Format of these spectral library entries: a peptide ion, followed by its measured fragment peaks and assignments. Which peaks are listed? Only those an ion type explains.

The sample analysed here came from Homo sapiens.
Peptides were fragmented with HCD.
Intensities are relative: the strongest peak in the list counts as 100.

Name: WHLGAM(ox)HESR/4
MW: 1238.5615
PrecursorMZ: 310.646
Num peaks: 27
110.071 100 immonium H
158.092 5 y1-NH3
159.091 10 immonium W
171.113 6 internal LG
175.119 15 y1
223.155 17 internal HL-CO
251.150 21 internal HL
262.150 58 y2
264.629 47 y4 2+
306.148 27 y8 3+
308.172 4 internal HLG
324.146 9 b2
338.149 9 y5 2+
341.666 11 y6-CH4SO 2+
351.834 16 y9 3+
370.176 47 y7-CH4SO 2+
373.182 16 y3-H2O
373.665 6 y6 2+
379.208 13 internal HLGA
391.192 74 y3
402.176 25 y7 2+
426.719 15 y8-CH4SO 2+
458.717 7 y8 2+
510.244 5 y4-H2O
528.251 51 y4
611.288 11 y5-CH4SO
739.346 6 y7-CH4SO
Certainty: very strong, 99%

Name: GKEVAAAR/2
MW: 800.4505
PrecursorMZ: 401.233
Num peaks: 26
115.087 1 internal AA-CO
143.082 2 internal AA
158.093 5 y1-NH3
168.114 3 b2-H2O
169.098 12 b2-NH3
171.113 1 internal VA
175.120 18 y1
186.125 33 b2
214.120 1 internal AAA
229.132 7 y2-NH3
242.151 2 internal VAA
246.157 4 y2
297.157 12 b3-H2O
300.168 7 y3-NH3
315.168 14 b3
317.195 10 y3
371.202 5 y4-NH3
372.723 2 y7 2+
388.232 43 y4
392.229 1 precursor-H2O 2+
396.226 1 b4-H2O
414.236 3 b4
470.276 2 y5-NH3
487.301 65 y5
598.334 15 y6-H2O
616.344 100 y6
Certainty: very strong, 99%